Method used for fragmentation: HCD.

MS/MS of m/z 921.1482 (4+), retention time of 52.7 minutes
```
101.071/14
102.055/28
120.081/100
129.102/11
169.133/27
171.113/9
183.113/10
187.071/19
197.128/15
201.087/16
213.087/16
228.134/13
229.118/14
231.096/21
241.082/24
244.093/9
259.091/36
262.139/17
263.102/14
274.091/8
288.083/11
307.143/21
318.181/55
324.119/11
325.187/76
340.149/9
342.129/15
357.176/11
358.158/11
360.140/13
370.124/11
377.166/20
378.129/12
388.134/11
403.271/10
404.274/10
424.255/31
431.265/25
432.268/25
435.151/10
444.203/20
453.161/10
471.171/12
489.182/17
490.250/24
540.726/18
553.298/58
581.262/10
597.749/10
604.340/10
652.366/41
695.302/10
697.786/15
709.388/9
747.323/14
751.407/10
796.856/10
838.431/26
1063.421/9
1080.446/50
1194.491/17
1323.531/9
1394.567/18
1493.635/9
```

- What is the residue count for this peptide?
  Peptide length = 32 residues.

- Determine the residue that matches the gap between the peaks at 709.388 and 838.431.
  The match is glutamate (E): gap 129.043, residue mass 129.043.

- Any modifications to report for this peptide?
  Yes. What should be reported: carbamidomethylation on C26 and carbamidomethylation on C31.

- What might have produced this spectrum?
  PVQVEVGEFDDGAEETEEEVVAENPC[+57.0215]QNHHC[+57.0215]K
Estimated probability: 99%

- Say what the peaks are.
  imm. Q 101.071; imm. E 102.055; imm. F 120.081; y1-H2O 129.102; a2 169.133; internal VA 171.113; internal GE 187.071; b2 197.128; internal AE 201.087; internal ET-H2O 213.087; internal VQ 228.134; internal VE 229.118; internal ET 231.096; internal EE-H2O 241.082; internal EN 244.093; internal EE 259.091; internal FD 263.102; internal DDG 288.083; y2 307.143; b3 325.187; internal EEV-H2O 340.149; internal EET-H2O 342.129; internal QVE 357.176; internal EEV 358.158; internal EET 360.140; internal EEE-H2O 370.124; internal FDD 378.129; internal EEE 388.134; b4 424.255; internal FDDG 435.151; y3 444.203; internal EETE 489.182; y8(2+) 540.726; b5 553.298; y4 581.262; y9(2+) 597.749; b6 652.366; y5 695.302; y11(2+) 697.786; b7 709.388; y12(2+) 747.323; y13(2+) 796.856; b8 838.431; y8-NH3 1063.421; y8 1080.446; y9 1194.491; y10 1323.531; y11 1394.567; y12 1493.635

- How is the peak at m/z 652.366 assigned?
  You are looking at b6 at m/z 652.366, which corresponds to the first 6 residues (PVQVEV), charge 1+.